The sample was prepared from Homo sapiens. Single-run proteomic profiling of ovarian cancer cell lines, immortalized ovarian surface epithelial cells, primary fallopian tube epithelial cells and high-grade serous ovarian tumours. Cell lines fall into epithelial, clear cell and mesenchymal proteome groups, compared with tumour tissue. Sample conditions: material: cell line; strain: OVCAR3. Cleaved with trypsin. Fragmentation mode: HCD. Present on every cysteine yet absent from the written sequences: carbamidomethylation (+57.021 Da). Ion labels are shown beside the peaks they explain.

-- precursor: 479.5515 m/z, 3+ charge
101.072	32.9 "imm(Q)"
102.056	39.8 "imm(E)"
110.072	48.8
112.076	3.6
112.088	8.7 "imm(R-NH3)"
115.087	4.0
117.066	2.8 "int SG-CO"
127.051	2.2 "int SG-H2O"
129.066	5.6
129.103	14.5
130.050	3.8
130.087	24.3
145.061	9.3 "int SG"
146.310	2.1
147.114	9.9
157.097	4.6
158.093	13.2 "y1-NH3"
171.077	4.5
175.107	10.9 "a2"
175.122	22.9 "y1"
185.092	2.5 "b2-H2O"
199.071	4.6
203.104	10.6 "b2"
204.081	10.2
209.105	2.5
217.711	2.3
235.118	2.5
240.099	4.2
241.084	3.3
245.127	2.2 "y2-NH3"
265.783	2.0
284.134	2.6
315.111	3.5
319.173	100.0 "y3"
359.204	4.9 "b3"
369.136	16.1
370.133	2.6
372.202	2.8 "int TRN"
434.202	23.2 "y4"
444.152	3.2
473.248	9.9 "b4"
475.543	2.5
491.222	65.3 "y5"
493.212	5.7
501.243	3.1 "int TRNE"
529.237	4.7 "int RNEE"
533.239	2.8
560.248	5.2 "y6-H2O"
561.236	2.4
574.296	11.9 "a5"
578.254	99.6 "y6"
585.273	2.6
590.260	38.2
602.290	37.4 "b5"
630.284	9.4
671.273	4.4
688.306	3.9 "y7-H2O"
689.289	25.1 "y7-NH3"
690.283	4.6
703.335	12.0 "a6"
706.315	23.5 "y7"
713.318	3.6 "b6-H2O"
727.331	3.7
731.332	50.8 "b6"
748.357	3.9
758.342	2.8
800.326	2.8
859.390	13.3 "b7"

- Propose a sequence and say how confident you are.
  TTRNEEQSGDGSR [99%]

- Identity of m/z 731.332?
  m/z 731.332 is b6: the first 6 residues (TTRNEE), charge 1+.